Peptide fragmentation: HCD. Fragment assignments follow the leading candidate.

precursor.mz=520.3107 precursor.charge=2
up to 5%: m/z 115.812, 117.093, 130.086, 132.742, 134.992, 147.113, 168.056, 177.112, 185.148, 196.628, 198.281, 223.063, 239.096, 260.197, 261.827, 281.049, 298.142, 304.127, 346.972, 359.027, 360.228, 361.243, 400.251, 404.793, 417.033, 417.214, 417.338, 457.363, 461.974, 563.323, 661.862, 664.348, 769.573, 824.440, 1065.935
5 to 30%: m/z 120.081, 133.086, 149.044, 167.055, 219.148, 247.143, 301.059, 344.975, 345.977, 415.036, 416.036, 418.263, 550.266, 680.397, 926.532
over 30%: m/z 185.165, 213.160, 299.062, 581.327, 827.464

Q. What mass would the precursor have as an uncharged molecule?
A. The neutral mass is 1038.607 Da, from (m/z − 1.00728) × 2.

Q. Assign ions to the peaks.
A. immonium F (120.08); y1-NH3 (130.09); y1 (147.11); a2 (185.17); b2 (213.16); int VF-CO (219.15); int VF (247.14); y2 (260.20); b3 (360.23); y3 (361.24); y4-H2O (400.25); y4 (418.26); y5-H2O (563.32); y5 (581.33); y6 (680.40); y7 (827.46); y8 (926.53)

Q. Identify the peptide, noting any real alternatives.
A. LVFVYGTLK
Estimated confidence: 0.99

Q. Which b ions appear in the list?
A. b2 and b3.

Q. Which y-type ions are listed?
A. y1, y2, y3, y4, y5, y6, y7 and y8.

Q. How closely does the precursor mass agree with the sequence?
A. With a calculated m/z of 520.3130, the error comes to -4.3 ppm.